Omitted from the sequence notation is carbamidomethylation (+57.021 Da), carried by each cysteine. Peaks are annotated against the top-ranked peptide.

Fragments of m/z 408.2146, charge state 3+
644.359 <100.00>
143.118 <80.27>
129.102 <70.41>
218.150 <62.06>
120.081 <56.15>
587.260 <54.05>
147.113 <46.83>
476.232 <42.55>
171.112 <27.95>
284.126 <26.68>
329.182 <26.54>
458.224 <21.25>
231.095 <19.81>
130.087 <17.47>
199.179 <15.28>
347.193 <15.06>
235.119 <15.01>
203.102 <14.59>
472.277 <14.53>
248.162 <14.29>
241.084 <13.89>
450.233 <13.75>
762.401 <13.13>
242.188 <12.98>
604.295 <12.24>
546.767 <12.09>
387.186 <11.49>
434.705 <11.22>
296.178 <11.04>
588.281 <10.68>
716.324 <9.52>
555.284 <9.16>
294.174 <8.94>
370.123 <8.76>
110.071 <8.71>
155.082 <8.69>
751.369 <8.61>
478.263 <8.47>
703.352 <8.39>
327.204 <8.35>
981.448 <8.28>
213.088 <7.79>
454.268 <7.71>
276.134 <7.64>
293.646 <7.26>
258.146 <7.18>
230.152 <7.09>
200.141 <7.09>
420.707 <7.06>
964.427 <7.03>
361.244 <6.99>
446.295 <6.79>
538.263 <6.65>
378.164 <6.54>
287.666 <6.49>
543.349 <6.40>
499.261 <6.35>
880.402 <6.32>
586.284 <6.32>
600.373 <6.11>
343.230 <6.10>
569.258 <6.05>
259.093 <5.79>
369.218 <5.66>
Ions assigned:
y1	147.11
y2	218.15
y3	347.19
y4	476.23
y5	604.30
y6	751.37
y7	880.40
y8	981.45
y9++	555.28
b2	242.19
b3	343.23
b4	472.28
y1-H2O	129.10
y1-NH3	130.09
y2-H2O	200.14
y3-H2O	329.18
y4-H2O	458.22
y5-H2O	586.28
y5-NH3	587.26
y5-H2O++	293.65
y8-NH3	964.43
y9-NH3++	546.77
b4-H2O	454.27
KT internal	230.15
EE-H2O internal	241.08
EE internal	259.09
FQ internal	276.13
TEF internal	378.16
immonium F	120.08
Proposed peptide: LKTEFQEEAK
Confidence in the match: confident
Formula: C54H87N13O19 | Theoretical neutral mass: 1221.6241 Da | Bond coverage: 9 of 9 | Taxon: Bos taurus | Precursor neutral mass: 1221.622 Da

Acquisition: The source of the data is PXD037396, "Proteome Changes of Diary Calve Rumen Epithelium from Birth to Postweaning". Sample source (organism): Bos taurus. Sample conditions: strain: Holstein; material: rumen epithelium. enzyme=trypsin. Acquisition: HCD on Q Exactive HF.